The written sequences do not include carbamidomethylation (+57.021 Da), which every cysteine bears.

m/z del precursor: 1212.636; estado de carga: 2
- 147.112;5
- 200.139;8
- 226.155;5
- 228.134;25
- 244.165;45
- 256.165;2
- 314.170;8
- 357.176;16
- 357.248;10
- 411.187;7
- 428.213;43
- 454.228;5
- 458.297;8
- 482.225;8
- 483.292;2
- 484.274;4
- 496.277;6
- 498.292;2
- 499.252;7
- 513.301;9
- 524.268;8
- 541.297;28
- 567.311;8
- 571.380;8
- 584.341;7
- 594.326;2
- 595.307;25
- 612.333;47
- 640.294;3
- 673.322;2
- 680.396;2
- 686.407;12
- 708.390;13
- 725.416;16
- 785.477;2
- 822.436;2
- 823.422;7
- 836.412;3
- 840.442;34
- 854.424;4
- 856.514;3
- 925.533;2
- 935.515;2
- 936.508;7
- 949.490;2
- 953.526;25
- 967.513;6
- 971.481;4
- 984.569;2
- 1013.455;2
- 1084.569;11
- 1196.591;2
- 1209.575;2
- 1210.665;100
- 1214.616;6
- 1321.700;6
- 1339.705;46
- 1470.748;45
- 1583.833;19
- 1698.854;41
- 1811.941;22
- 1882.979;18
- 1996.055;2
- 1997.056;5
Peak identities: y1 +K = 147.11 | y2 +P = 244.17 | y3 +L = 357.25 | y4 +T = 458.30 | y5 +L = 571.38 | y6 +D = 686.41 | y7 +V = 785.48 | y8 +A = 856.51 | y9 +Q = 984.57 | y11 +PE = 1210.67 | y12 +E = 1339.71 | y13 +M = 1470.75 | y14 +L = 1583.83 | y15 +D = 1698.85 | y16 +L = 1811.94 | y17 +A = 1882.98 | y18 +L = 1996.06 | b2 +NL = 228.13 | b3 +E = 357.18 | b4 +A = 428.21 | b5 +L = 541.30 | b6 +A = 612.33 | b7 +L = 725.42 | b8 +D = 840.44 | b9 +L = 953.53 | b10 +M = 1084.57 | y2-H2O = 226.16 | y12-H2O = 1321.70 | b4-NH3 = 411.19 | b5-NH3 = 524.27 | b6-H2O = 594.33 | b6-NH3 = 595.31 | b7-NH3 = 708.39 | b8-H2O = 822.44 | b8-NH3 = 823.42 | b9-H2O = 935.52 | b9-NH3 = 936.51 | b11-NH3 = 1196.59 | a2 = 200.14 | a5 = 513.30 | a6 = 584.34 | a9 = 925.53 | ALA internal = 256.17 | LEA internal = 314.17 | PEQAVD internal = 640.29 | y18 isotope = 1997.06
Top hit: NLEALALDLMEPEQAVDLTLPK picked at isotope +1
Conf.: fairly confident
Also possible: none found
Theoretical neutral mass: 2422.2665 Da | Protein: X-ray repair cross-complementing protein 6 (XRCC6, P12956) | Location: 489-510 | Observed mass: 2423.257 Da (M+1 peak)

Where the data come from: The biological material was derived from Homo sapiens. Sample conditions: material: cells; strain: 143B.TK- and its rho0 derivative (mixed); method: SILAC labelling, Q Exactive; silac mix: rho0 cells versus parental 143B.TK- cells; fraction: pH 8. The sample was digested using trypsin. The technique used to fragment the peptides was HCD.